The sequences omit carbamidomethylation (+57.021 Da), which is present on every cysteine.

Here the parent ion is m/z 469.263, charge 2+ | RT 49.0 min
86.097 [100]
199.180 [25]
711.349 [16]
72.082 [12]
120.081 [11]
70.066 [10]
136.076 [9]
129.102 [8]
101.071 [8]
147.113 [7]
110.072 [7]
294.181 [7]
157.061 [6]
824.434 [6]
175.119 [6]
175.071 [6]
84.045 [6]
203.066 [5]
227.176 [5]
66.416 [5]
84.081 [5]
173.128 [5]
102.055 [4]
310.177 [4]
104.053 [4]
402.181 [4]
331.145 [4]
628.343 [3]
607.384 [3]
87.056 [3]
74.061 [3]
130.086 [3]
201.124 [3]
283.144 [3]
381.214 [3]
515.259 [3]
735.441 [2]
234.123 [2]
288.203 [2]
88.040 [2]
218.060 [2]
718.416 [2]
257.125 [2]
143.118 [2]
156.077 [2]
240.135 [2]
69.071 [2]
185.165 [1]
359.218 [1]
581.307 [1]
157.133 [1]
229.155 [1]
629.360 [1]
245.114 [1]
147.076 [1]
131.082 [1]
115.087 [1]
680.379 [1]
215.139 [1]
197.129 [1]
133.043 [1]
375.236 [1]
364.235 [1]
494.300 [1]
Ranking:
  ILGCIAYK	firm, 99%
PTMs: only the fixed ones
Share of listed intensity explained: 57%
Protein match: Uncharacterized protein (GL50803_007188, A8BRP6)
Precursor neutral mass: 936.511 Da
Order not shown by the fragments: G3-C4
Fragment ions: 84.08 = imm. K-17, 86.10 = imm. L/I, 129.10 = y1-18, 130.09 = y1-17, 133.04 = imm. C(cam), 136.08 = imm. Y, 147.11 = y1, 199.18 = a2, 218.06 = GC internal, 227.18 = b2, 310.18 = y2, 331.15 = LGC internal, 381.21 = y3, 402.18 = GCIA internal, 494.30 = y4, 628.34 = b6, 711.35 = y6, 824.43 = y7

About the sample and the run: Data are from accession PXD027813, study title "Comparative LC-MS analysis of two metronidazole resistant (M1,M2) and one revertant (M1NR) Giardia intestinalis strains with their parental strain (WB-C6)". Sample source (organism): Giardia lamblia ATCC 50803. Sample details: material: trophozoite cells; medium: TYI-S-33; strain: WB-C6; genotype: parental, metronidazole sensitive. Digestion protease: trypsin. Mass spectrometer Q Exactive Plus, fragmentation HCD.